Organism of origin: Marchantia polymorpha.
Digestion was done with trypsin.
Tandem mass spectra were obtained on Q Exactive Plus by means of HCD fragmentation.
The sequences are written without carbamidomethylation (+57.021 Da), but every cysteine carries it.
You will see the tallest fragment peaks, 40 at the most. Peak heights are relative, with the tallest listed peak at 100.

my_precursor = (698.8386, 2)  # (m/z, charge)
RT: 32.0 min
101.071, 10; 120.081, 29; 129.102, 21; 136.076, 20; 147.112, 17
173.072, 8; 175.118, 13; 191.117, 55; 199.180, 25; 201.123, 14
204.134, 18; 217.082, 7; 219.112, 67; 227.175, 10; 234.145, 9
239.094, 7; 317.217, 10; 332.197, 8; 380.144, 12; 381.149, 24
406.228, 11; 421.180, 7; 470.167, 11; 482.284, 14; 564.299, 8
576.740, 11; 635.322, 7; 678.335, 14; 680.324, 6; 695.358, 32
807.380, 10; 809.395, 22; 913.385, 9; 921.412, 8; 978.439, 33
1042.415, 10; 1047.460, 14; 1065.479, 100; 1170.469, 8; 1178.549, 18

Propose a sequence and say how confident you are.
AFISGNENGTASTK (prob. 99%)

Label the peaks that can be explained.
mz,ion
1065.479,y(11)
219.112,b(2)
191.117,a(2)
978.439,y(10)
120.081,F immonium
129.102,y(1)-18
1178.549,y(12)
147.112,y(1)
1047.460,y(11)-18
678.335,y(7)
201.123,internal IS
406.228,y(4)
807.380,y(8)
921.412,y(9)
564.299,y(6)
332.197,b(3)